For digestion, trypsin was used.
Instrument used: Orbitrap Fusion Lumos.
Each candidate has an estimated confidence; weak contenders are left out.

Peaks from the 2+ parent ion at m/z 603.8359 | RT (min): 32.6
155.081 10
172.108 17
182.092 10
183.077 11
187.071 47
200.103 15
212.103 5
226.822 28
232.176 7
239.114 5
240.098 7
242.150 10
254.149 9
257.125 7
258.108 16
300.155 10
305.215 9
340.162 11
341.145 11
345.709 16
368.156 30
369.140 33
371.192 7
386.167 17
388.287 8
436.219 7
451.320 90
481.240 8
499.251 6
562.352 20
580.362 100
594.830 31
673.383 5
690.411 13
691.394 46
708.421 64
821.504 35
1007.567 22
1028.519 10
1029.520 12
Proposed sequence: QAGELQEK[+304.2071], probability 99%
PTMs: a TMTpro tag on K8 | Calculated monoisotopic mass: 1205.6577 Da | Matched intensity: 83% | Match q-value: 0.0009 | Precursor neutral mass: 1205.657 Da
Peak assignments: 451.320 [y1] | 580.362 [y2] | 708.421 [y3] | 821.504 [y4] | 1007.567 [y6] | 200.103 [b2] | 257.125 [b3] | 386.167 [b4] | 499.251 [b5] | 562.352 [y2-H2O] | 690.411 [y3-H2O] | 691.394 [y3-NH3] | 182.092 [b2-H2O] | 183.077 [b2-NH3] | 239.114 [b3-H2O] | 240.098 [b3-NH3] | 368.156 [b4-H2O] | 369.140 [b4-NH3] | 481.240 [b5-H2O] | 172.108 [a2] | 594.830 [p-H2O²⁺] | 187.071 [internal GE] | 242.150 [internal LQ] | 258.108 [internal QE] | 300.155 [internal GEL] | 371.192 [internal ELQ] | 305.215 [intact tag]